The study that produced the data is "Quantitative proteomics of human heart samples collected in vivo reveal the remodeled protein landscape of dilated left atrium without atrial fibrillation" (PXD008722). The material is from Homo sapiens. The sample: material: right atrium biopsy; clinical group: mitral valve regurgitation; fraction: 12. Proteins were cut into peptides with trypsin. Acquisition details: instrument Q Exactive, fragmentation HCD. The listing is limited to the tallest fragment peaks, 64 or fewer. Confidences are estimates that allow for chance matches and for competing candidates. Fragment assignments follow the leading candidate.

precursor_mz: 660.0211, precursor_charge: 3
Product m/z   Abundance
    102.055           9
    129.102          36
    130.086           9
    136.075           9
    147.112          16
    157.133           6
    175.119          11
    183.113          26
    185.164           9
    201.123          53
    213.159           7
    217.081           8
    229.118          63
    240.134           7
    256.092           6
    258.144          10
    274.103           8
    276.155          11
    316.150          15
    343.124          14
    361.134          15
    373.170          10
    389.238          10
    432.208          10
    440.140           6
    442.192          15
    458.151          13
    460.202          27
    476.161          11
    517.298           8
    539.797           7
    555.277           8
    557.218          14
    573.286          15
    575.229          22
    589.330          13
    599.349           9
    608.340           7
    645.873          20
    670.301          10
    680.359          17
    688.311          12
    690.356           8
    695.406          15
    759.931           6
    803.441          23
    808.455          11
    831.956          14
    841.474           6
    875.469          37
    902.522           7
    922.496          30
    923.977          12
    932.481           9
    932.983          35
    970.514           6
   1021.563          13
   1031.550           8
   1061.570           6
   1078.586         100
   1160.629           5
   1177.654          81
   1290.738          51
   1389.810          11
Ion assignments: imm E at 102.06; y1-H2O at 129.10; y1-NH3 at 130.09; imm Y at 136.08; y1 at 147.11; int. VI-CO at 185.16; a2 at 201.12; int. VI at 213.16; int. SE at 217.08; b2 at 229.12; int. GSE-H2O at 256.09; y2-H2O at 258.14; int. GSE at 274.10; y2 at 276.16; b3 at 316.15; int. SGSE at 361.13; b4 at 373.17; y3 at 389.24; a5 at 432.21; b5-H2O at 442.19; b5 at 460.20; y4 at 517.30; y9²⁺ at 539.80; y10²⁺ at 589.33; y11²⁺ at 645.87; b7-H2O at 670.30; y5 at 680.36; b7 at 688.31; y12²⁺ at 695.41; y13²⁺ at 759.93; y14²⁺ at 803.44; y6 at 808.46; y15²⁺ at 831.96; y16²⁺ at 875.47; y7 at 922.50; y17-H2O²⁺ at 923.98; y17²⁺ at 932.98; y8 at 1021.56; y9 at 1078.59; y10-NH3 at 1160.63; y10 at 1177.65; y11 at 1290.74; y12 at 1389.81
Rank 1: IDSGSEVIVGVNKYQLEK
Probability: 0.99
Modified residues: none
Molecular formula: C87H144N22O30
Monoisotopic mass: 1977.0419 Da
Error: -0.2 ppm
Backbone bonds with an ion: 17 of 17
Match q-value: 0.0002
Protein match: Methylmalonyl-CoA mutase, mitochondrial (MMUT, P22033)
Protein positions: 479-496
Residues the ladder does not order: none